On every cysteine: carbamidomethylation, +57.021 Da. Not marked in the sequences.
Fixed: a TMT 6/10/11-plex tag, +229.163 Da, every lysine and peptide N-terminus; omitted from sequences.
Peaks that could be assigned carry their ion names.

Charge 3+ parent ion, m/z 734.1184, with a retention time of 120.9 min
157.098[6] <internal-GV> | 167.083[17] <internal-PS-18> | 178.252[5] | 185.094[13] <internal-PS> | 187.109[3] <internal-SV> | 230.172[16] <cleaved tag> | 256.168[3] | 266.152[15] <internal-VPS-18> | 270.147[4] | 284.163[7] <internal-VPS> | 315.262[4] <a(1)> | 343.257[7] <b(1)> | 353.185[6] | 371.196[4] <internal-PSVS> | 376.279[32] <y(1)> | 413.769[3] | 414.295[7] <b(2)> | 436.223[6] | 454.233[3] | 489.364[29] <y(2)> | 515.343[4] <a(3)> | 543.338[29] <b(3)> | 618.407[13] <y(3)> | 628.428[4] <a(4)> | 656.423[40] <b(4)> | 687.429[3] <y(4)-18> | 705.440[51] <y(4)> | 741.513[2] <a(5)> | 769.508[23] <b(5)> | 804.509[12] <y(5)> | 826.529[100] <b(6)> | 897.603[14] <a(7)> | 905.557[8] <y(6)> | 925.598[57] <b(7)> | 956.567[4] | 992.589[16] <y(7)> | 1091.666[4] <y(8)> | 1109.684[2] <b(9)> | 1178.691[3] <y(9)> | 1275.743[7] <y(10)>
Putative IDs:
1) LAELLGVPSVSTVSELK (99%)
Modified residues: only the fixed ones
Molecular formula: C94[13C]8H176N20[15N]2O30
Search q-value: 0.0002
Protein: Electron transfer flavoprotein subunit beta (Dhaf_4535, B8FWN8)
Position in protein: 131-147
Taxon: Desulfitobacterium hafniense
Observed mass: 2199.333 Da

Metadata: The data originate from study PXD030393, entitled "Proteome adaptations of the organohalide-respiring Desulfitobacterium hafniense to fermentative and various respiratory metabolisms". In terms of species, the sample is from Desulfitobacterium hafniense DCB-2. Proteins were digested with trypsin. Setup: Orbitrap Fusion Lumos, HCD.